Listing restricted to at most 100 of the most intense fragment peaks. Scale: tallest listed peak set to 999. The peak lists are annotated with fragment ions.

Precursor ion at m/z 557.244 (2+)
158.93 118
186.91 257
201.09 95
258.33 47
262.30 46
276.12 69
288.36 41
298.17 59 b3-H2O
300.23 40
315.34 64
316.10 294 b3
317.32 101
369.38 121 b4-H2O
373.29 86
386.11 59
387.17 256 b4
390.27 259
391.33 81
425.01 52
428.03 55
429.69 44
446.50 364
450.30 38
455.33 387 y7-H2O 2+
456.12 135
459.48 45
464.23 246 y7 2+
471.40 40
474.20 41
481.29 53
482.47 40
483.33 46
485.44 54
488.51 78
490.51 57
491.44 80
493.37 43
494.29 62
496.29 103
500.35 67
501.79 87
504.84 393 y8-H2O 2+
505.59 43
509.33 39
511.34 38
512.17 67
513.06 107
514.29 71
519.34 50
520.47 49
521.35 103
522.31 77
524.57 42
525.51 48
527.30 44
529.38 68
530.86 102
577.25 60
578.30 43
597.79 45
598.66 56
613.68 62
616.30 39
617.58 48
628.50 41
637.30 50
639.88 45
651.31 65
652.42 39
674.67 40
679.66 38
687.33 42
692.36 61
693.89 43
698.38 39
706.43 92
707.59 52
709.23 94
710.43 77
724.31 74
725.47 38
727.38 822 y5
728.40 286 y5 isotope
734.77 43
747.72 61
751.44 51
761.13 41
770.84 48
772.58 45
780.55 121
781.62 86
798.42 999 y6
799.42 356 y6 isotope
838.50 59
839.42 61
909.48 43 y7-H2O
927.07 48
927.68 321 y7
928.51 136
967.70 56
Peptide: SVEAQDS[+79.9663]K[+42.0106]K 95%
Modified residues: phosphorylation on S7 and acetylation on K8 | Cleavages seen: 3 of 8 | Measured neutral mass: 1112.473 Da

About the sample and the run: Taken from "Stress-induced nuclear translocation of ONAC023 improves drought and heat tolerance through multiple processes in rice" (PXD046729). This one is from Oryza sativa. The sample: strain: Zhonghua 11 (japonica); material: seedlings; extract: anti-FLAG immunoprecipitation, in-gel trypsin digest. Run on LTQ Orbitrap Velos. Low-resolution MS/MS; allow 0.5 m/z on fragment masses.